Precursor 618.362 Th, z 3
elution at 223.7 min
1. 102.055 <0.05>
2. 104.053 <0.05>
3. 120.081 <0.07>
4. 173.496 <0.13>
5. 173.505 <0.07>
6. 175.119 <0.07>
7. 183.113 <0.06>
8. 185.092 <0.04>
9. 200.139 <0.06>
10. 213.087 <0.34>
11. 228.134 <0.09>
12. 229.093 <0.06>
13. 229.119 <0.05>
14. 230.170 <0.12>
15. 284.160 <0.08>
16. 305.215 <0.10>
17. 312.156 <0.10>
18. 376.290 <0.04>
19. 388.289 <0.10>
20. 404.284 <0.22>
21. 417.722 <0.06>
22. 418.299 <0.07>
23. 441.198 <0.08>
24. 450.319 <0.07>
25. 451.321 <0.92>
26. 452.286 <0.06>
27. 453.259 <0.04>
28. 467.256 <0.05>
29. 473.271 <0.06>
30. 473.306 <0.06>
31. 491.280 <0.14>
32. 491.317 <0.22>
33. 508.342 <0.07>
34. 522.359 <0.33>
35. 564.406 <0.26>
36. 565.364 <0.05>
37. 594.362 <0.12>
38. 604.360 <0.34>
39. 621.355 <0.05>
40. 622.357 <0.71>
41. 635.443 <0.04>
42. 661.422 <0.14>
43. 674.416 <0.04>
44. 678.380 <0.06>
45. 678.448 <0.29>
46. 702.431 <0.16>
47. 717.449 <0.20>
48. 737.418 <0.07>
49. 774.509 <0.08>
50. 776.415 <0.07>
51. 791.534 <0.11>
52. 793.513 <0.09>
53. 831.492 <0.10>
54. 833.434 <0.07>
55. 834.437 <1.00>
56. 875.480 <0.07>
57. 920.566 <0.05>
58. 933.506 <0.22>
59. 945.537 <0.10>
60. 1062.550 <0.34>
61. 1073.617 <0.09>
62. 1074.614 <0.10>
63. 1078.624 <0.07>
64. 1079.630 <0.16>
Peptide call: [TMTpro]-VSMPDVELNLK[TMTpro] (prob. 99%)
Modifications: a TMTpro tag on the N-terminus and a TMTpro tag on K11 | Elemental formula: C70[13C]14H143N15[15N]4O24S | Calculated mass: 1852.0625 Da | Matched intensity: 60% | Cleavages seen: 9 of 10 | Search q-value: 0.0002 | Source protein: AHNAK nucleoprotein (Ahnak, E9Q616) | Location: 3143-3153 | Species: Mus musculus | Stretches of unproven order: P4-D5
Peak annotations:
1. 102.055 <0.05> <Imm-E>
2. 104.053 <0.05> <Imm-M>
3. 120.081 <0.07> <none>
4. 173.496 <0.13> <none>
5. 173.505 <0.07> <none>
6. 175.119 <0.07> <none>
7. 183.113 <0.06> <none>
8. 185.092 <0.04> <int(PD-CO)>
9. 200.139 <0.06> <int(LN-CO)>
10. 213.087 <0.34> <int(PD)>
11. 228.134 <0.09> <int(LN)>
12. 229.093 <0.06> <none>
13. 229.119 <0.05> <int(VE)>
14. 230.170 <0.12> <none>
15. 284.160 <0.08> <none>
16. 305.215 <0.10> <intact tag>
17. 312.156 <0.10> <int(PDV)>
18. 376.290 <0.04> <a1>
19. 388.289 <0.10> <none>
20. 404.284 <0.22> <b1>
21. 417.722 <0.06> <none>
22. 418.299 <0.07> <none>
23. 441.198 <0.08> <int(PDVE)>
24. 450.319 <0.07> <none>
25. 451.321 <0.92> <y1>
26. 452.286 <0.06> <none>
27. 453.259 <0.04> <none>
28. 467.256 <0.05> <none>
29. 473.271 <0.06> <none>
30. 473.306 <0.06> <b2-H2O>
31. 491.280 <0.14> <none>
32. 491.317 <0.22> <b2>
33. 508.342 <0.07> <none>
34. 522.359 <0.33> <none>
35. 564.406 <0.26> <y2>
36. 565.364 <0.05> <none>
37. 594.362 <0.12> <a3>
38. 604.360 <0.34> <none>
39. 621.355 <0.05> <none>
40. 622.357 <0.71> <b3>
41. 635.443 <0.04> <none>
42. 661.422 <0.14> <y3-NH3>
43. 674.416 <0.04> <none>
44. 678.380 <0.06> <none>
45. 678.448 <0.29> <y3>
46. 702.431 <0.16> <none>
47. 717.449 <0.20> <none>
48. 737.418 <0.07> <none>
49. 774.509 <0.08> <y4-NH3>
50. 776.415 <0.07> <none>
51. 791.534 <0.11> <y4>
52. 793.513 <0.09> <none>
53. 831.492 <0.10> <none>
54. 833.434 <0.07> <none>
55. 834.437 <1.00> <b5>
56. 875.480 <0.07> <none>
57. 920.566 <0.05> <none>
58. 933.506 <0.22> <b6>
59. 945.537 <0.10> <none>
60. 1062.550 <0.34> <b7>
61. 1073.617 <0.09> <none>
62. 1074.614 <0.10> <none>
63. 1078.624 <0.07> <none>
64. 1079.630 <0.16> <none>

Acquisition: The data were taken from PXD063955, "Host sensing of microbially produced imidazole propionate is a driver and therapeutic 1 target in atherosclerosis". In terms of species, the sample is from Mus musculus. Protease used: trypsin. The instrument was Orbitrap Fusion, and the fragmentation method was HCD.